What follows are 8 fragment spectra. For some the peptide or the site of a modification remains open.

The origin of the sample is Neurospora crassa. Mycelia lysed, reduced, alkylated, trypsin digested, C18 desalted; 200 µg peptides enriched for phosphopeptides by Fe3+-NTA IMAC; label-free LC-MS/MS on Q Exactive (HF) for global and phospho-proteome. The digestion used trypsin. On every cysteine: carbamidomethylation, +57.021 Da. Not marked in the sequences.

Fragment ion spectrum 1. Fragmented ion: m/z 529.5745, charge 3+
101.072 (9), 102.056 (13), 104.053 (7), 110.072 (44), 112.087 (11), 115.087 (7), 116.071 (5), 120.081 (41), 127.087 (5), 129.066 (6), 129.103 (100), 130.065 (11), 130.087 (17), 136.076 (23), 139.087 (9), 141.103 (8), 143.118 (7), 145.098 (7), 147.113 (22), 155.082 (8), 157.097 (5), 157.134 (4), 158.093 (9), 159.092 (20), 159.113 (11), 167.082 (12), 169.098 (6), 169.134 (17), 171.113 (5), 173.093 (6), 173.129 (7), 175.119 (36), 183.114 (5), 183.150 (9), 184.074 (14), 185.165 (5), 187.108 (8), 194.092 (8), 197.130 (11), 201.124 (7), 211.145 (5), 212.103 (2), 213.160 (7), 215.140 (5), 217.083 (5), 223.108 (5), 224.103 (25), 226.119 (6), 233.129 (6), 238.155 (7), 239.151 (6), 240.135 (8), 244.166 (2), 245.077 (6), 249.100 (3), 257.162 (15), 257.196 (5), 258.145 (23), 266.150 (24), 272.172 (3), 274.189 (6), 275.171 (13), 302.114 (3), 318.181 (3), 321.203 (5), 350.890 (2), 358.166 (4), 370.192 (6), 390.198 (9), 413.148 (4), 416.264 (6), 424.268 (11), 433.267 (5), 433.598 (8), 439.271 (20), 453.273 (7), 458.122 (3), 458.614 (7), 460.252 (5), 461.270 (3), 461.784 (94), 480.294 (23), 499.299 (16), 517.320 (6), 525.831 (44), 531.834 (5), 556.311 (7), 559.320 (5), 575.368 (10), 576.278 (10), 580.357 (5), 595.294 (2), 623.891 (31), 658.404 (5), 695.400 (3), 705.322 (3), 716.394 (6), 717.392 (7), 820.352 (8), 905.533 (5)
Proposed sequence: KKS[+79.9663]TEIDEWDQK (prob. 55%) or KKST[+79.9663]EIDEWDQK (prob. 40%)
The site of the modification is ambiguous.
Ions assigned for the leading candidate: 101.072 -> immonium Q, 102.056 -> immonium E, 129.103 -> b2^2, 130.087 -> y1-NH3, 147.113 -> y1, 159.092 -> immonium W, 257.162 -> y2-H2O, 257.196 -> b2, 258.145 -> y2-NH3, 275.171 -> y2, 390.198 -> y3, 556.311 -> b5-H3PO4, 576.278 -> y4, 705.322 -> y5, 820.352 -> y6

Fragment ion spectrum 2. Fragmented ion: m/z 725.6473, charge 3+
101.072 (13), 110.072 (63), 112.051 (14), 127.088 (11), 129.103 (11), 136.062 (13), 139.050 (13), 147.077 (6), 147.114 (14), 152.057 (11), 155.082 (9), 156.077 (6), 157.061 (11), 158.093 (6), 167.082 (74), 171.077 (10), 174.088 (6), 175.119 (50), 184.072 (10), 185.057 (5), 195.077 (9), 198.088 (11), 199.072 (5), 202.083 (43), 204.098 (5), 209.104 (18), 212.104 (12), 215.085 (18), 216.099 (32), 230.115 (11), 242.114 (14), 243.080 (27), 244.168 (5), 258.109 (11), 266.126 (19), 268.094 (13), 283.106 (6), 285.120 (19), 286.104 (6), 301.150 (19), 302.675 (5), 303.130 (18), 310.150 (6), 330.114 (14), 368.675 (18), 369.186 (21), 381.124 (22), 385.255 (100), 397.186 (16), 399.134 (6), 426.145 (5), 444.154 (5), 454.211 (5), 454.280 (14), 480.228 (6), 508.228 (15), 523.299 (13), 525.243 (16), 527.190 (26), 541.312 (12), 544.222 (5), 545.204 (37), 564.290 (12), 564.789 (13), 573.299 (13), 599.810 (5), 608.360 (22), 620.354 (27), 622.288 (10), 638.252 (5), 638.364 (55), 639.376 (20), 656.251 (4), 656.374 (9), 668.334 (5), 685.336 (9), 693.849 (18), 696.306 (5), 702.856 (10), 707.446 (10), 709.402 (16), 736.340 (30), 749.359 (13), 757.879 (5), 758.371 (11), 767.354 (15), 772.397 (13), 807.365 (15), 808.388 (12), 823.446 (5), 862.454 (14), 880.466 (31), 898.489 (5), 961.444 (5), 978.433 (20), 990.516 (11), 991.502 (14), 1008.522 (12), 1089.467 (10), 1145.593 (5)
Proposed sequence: [-17.0265]-QMSNTQSTAHQGNAPSS[+79.9663]PLR (prob. 95%)
Ions assigned: 101.072 -> immonium Q, 110.072 -> immonium H, 158.093 -> y1-NH3, 174.088 -> int(SN-CO), 175.119 -> y1, 184.072 -> int(SN-H2O), 198.088 -> int(NT-H2O), 202.083 -> int(SN), 209.104 -> int(AH), 212.104 -> int(TQ-H2O), 215.085 -> a2, 216.099 -> int(NT), 230.115 -> int(TQ), 243.080 -> b2, 266.126 -> int(HQ), 285.120 -> int(SNT-H2O), 303.130 -> int(SNT), 310.150 -> int(TAH), 330.114 -> b3, 368.675 -> y6^2, 385.255 -> y3, 397.186 -> int(STAH), 426.145 -> b4-H2O, 444.154 -> b4, 454.280 -> y4-H3PO4, 527.190 -> b5-H2O, 541.312 -> y5-H3PO4, 545.204 -> b5, 573.299 -> y11-H3PO4^2, 622.288 -> y11^2, 638.364 -> y6-H3PO4, 702.856 -> y14-H3PO4^2, 709.402 -> y7-H3PO4, 736.340 -> y6, 807.365 -> y7, 823.446 -> y8-H3PO4, 880.466 -> y9-H3PO4, 978.433 -> y9, 1008.522 -> y10-H3PO4, 1089.467 -> y10-NH3, 1145.593 -> y11-H3PO4

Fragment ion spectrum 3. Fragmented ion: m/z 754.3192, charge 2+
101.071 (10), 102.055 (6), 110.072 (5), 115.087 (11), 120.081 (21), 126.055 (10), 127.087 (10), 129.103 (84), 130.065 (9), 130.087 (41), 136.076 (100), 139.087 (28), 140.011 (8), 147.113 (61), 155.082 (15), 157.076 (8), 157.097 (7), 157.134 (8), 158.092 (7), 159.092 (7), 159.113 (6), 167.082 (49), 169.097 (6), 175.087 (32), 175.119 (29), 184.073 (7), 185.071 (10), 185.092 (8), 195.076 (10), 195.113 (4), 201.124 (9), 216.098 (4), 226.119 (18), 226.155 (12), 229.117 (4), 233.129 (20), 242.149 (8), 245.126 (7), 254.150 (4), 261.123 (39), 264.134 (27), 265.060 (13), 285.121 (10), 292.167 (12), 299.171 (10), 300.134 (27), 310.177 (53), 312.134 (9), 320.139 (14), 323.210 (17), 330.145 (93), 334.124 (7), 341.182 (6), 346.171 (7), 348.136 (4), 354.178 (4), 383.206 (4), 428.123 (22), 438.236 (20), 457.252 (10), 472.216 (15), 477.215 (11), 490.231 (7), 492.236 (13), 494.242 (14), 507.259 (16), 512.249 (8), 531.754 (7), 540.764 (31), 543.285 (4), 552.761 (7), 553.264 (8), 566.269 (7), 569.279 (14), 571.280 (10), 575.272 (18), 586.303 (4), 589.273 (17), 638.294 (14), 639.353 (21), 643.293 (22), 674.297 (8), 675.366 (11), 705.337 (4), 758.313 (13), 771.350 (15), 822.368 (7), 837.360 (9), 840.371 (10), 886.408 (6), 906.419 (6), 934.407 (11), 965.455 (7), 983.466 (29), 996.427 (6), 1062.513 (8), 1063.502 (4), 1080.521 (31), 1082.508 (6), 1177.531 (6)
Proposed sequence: YPS[+79.9663]PPKDM[+15.9949]WYK (prob. 70%) or YPS[+79.9663]PPKDMW[+15.9949]YK (prob. 25%)
The site of the modification is ambiguous.
Ions assigned for the leading candidate: 129.103 -> y1-H2O, 130.087 -> y1-NH3, 136.076 -> immonium Y, 147.113 -> y1, 159.092 -> immonium W, 233.129 -> a2, 261.123 -> b2, 292.167 -> y2-H2O, 310.177 -> y2, 323.210 -> int(PPK), 330.145 -> b3-H3PO4, 341.182 -> int(PKD), 428.123 -> b3, 438.236 -> int(PPKD), 492.236 -> y7^2, 531.754 -> y8-H2O^2, 540.764 -> y8^2, 575.272 -> y9-H3PO4^2, 643.293 -> y4, 674.297 -> int(PKDM[+15.9949]W), 705.337 -> parent-H3PO4^2, 758.313 -> y5, 771.350 -> int(PPKDM[+15.9949]W), 837.360 -> int(PKDM[+15.9949]WY), 886.408 -> y6, 965.455 -> y7-H2O, 983.466 -> y7, 1062.513 -> y8-H2O, 1063.502 -> y8-NH3, 1080.521 -> y8

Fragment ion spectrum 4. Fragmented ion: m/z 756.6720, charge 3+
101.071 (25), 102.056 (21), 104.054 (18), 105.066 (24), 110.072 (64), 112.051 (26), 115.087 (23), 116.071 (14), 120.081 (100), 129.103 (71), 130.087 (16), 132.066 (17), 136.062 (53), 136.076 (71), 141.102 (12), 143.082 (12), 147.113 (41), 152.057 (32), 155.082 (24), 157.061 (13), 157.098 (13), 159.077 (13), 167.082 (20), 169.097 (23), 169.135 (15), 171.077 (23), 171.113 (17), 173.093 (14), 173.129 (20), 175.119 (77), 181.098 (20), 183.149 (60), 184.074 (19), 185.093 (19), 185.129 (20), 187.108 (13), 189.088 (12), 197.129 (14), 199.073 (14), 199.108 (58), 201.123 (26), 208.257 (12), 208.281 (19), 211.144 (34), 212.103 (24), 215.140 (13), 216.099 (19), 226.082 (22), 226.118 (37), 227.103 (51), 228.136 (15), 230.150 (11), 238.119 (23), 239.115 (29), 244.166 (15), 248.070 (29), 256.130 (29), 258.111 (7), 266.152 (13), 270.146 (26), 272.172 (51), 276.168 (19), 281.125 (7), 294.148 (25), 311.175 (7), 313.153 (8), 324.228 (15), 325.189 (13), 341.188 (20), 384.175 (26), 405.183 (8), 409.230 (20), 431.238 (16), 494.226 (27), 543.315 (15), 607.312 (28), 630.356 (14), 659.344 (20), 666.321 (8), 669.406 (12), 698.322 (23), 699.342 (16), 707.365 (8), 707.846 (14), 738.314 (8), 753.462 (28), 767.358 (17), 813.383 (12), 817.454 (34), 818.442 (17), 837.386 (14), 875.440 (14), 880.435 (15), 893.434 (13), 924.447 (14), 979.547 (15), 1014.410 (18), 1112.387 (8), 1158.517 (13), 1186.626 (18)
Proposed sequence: SCS[+79.9663]PNNRTDIPEPIIAEM[+15.9949]K (prob. 85%)
Ions assigned: 102.056 -> immonium E, 104.054 -> immonium M, 129.103 -> y1-H2O, 130.087 -> y1-NH3, 147.113 -> y1, 212.103 -> y3^2, 230.150 -> y2-CH4SO, 248.070 -> b2, 294.148 -> y2, 405.183 -> y3-H2O, 409.230 -> y7^2, 494.226 -> y4, 543.315 -> y5-CH4SO, 607.312 -> y5, 817.454 -> y7, 979.547 -> y9-CH4SO, 1014.410 -> b9-H3PO4, 1112.387 -> b9

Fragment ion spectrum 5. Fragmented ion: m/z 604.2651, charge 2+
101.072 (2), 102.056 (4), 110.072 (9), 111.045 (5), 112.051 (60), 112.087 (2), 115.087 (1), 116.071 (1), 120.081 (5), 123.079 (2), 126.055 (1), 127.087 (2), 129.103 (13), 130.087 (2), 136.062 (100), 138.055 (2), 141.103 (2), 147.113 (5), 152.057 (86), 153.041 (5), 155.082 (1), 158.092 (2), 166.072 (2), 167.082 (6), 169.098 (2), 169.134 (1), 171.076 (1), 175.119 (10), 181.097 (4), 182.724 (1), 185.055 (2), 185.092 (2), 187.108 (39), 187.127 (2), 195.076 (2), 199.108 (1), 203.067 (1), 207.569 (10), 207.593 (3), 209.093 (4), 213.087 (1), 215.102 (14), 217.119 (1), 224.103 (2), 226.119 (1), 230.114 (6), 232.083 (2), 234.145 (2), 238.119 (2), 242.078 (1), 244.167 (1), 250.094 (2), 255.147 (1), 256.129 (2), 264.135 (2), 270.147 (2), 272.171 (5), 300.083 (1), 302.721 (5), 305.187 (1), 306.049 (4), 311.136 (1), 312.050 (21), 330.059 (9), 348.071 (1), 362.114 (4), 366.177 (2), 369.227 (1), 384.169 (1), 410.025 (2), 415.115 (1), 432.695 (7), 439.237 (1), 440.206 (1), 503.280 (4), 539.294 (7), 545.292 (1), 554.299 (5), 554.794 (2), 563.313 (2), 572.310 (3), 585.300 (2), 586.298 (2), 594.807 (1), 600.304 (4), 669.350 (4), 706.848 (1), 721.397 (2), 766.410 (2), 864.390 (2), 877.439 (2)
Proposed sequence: DVEPPS[+79.9663]PTASK (prob. 99%)
Ions assigned: 102.056 -> immonium E, 129.103 -> y1-H2O, 130.087 -> y1-NH3, 147.113 -> y1, 187.108 -> a2, 215.102 -> b2, 217.119 -> y2-NH3, 234.145 -> y2, 305.187 -> y3, 384.169 -> y7^2, 432.695 -> y8^2, 503.280 -> y5, 572.310 -> y6-H3PO4, 669.350 -> y7-H3PO4, 766.410 -> y8-H3PO4, 864.390 -> y8

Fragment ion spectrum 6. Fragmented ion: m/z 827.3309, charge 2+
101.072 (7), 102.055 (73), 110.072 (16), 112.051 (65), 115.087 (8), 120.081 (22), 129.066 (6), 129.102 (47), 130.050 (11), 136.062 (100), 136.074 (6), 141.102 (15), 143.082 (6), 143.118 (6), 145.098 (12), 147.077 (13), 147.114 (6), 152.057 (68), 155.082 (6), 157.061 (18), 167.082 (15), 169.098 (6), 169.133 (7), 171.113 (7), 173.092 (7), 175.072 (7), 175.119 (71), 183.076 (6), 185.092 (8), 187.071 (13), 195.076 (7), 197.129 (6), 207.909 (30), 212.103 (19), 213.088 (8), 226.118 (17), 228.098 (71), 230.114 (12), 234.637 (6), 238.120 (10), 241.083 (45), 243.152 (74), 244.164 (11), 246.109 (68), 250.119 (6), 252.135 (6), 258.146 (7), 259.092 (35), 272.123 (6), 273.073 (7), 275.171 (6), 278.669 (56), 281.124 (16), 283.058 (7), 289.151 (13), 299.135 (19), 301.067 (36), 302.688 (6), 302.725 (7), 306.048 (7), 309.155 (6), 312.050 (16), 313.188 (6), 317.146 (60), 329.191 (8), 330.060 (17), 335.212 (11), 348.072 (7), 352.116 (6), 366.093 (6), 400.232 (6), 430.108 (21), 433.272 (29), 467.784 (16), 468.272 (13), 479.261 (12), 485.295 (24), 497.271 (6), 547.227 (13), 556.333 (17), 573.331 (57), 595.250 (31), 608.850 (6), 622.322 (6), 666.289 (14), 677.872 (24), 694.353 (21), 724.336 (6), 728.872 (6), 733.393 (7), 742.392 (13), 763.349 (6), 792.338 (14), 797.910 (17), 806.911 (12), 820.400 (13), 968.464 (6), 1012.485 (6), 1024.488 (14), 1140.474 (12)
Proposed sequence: SSAAVGFGSGS[+79.9663]APSS[+79.9663]PK (prob. 50%) or SSAAVGFGS[+79.9663]GSAPSS[+79.9663]PK (prob. 40%)
The site of the modification is ambiguous.
Ions assigned for the leading candidate: 120.081 -> immonium F, 129.102 -> y1-H2O, 147.077 -> a2, 147.114 -> y1, 157.061 -> b2-H2O, 175.072 -> b2, 212.103 -> int(SAA-H2O), 228.098 -> b3-H2O, 230.114 -> int(SAA), 244.164 -> y2, 246.109 -> b3, 289.151 -> a4, 299.135 -> b4-H2O, 313.188 -> y3-H3PO4, 317.146 -> b4, 497.271 -> y5-H3PO4, 595.250 -> y5, 666.289 -> y6, 792.338 -> y8-H3PO4, 1140.474 -> y12-H3PO4

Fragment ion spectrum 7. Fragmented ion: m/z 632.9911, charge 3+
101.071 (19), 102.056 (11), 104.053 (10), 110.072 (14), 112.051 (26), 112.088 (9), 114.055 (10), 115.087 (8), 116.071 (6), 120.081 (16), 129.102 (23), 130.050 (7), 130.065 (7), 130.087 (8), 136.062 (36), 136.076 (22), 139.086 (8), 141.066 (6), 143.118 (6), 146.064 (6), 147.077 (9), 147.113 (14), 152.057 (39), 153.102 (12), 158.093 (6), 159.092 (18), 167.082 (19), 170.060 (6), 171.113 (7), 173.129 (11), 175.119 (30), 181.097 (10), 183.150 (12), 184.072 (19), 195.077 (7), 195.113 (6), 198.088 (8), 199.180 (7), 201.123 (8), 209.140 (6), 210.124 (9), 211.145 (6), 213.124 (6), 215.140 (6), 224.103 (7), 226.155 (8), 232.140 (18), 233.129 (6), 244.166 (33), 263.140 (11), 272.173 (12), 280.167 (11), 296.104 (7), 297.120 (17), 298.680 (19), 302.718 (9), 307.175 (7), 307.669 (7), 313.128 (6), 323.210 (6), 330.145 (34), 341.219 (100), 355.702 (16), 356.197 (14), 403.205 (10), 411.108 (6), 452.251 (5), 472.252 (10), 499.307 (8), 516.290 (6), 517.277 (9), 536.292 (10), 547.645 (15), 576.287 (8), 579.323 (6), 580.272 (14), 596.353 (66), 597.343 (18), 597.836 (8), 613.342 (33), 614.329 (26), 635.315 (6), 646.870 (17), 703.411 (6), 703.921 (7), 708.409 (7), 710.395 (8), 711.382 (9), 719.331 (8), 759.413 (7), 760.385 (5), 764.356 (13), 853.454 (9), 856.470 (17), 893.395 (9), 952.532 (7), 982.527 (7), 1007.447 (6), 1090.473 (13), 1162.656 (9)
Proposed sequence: [+42.0106]-ANS[+79.9663]PLVARPTDALQPPK (prob. 99%)
Ions assigned: 101.071 -> immonium Q, 112.088 -> immonium R-NH3, 114.055 -> b1, 129.102 -> y1-H2O, 130.087 -> y1-NH3, 147.113 -> y1, 171.113 -> y3^2, 226.155 -> y2-H2O, 244.166 -> y2, 297.120 -> b3-H3PO4, 323.210 -> y3-H2O, 341.219 -> y3, 452.251 -> y4-NH3, 516.290 -> b10-H3PO4^2, 646.870 -> y12^2, 703.411 -> y13^2

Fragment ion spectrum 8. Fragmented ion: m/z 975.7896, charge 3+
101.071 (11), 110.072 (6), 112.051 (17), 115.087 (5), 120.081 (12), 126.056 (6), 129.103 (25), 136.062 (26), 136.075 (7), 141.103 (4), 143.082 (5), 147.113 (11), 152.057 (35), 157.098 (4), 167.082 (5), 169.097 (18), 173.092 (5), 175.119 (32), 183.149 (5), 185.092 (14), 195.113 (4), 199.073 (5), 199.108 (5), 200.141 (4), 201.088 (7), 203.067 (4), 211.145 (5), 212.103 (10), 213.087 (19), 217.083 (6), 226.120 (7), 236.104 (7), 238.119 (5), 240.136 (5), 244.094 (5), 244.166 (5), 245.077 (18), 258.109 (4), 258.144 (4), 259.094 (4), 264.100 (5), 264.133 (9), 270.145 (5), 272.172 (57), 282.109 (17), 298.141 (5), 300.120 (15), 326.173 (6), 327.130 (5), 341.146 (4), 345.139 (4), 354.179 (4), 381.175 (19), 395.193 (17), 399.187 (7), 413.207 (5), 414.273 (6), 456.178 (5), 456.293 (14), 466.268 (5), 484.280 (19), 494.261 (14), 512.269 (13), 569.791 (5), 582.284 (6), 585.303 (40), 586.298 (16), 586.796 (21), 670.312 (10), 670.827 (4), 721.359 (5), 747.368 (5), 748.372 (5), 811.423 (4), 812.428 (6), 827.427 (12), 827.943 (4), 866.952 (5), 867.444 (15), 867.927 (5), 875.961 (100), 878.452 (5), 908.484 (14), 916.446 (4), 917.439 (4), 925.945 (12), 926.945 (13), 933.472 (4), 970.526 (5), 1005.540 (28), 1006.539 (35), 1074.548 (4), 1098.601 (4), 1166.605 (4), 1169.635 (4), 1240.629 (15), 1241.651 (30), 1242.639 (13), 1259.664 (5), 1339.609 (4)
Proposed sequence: S[+79.9663]SSTESSTTINPPSTGAAAQGSLKPSEPR (prob. 40%) or SSSTES[+79.9663]STTINPPSTGAAAQGSLKPSEPR (prob. 15%) or SSSTESS[+79.9663]TTINPPSTGAAAQGSLKPSEPR (prob. 10%) or SSS[+79.9663]TESSTTINPPSTGAAAQGSLKPSEPR (prob. 5%)
The site of the modification is ambiguous.
Ions assigned for the leading candidate: 101.071 -> immonium Q, 175.119 -> y1, 240.136 -> int(GSL-H2O), 244.094 -> b3-H3PO4, 258.144 -> int(GSL), 272.172 -> y2, 345.139 -> b4-H3PO4, 585.303 -> y5, 827.427 -> y17^2, 866.952 -> y18-H2O^2, 867.444 -> y18-NH3^2, 875.961 -> y18^2, 970.526 -> y9, 1098.601 -> y10, 1169.635 -> y11